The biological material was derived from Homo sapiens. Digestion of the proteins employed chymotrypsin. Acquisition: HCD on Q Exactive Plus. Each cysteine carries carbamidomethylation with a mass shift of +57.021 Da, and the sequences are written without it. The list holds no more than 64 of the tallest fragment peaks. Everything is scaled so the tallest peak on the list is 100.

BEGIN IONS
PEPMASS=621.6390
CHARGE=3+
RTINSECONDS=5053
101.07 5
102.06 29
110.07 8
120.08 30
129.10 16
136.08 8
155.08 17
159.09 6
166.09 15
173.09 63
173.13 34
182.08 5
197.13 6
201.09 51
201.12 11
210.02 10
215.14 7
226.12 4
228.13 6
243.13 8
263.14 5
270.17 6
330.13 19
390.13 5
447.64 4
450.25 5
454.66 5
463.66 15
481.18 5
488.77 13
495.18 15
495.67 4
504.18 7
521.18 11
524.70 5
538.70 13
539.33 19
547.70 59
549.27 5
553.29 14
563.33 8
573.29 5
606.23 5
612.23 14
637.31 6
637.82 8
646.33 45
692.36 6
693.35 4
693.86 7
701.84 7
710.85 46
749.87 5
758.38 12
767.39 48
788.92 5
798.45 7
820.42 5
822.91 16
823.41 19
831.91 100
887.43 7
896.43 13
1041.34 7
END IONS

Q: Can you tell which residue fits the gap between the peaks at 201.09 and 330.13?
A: The gap equals 129.04 and corresponds to glutamate (E), which has a residue mass of 129.04.

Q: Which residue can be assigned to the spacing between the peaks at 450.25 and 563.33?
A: gap=113.08; residue=leucine or isoleucine (L/I); residue mass=113.08

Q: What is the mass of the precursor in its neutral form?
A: Multiplying (m/z − 1.00728) by 3 gives a neutral mass of 1861.895 Da.

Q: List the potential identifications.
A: AEELEWERQEIQRF
Certainty: 99%

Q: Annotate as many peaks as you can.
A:
ion	m/z
y_1	166.09
y_3	450.25
y_4	563.33
y_7^2+	488.77
y_8^2+	553.29
y_9^2+	646.33
y_10^2+	710.85
y_11^2+	767.39
y_12^2+	831.91
y_13^2+	896.43
b_2	201.09
b_3	330.13
y_9-NH3^2+	637.82
y_10-H2O^2+	701.84
y_12-H2O^2+	822.91
y_13-H2O^2+	887.43
a_2	173.09
int EL-CO	215.14
int EL	243.13
Imm-Q	101.07
Imm-E	102.06
Imm-F	120.08
Imm-W	159.09
y_12-H2O^2+ isotope	823.41

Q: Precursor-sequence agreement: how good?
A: The theoretical m/z is 621.6392, which gives an error of -0.4 ppm.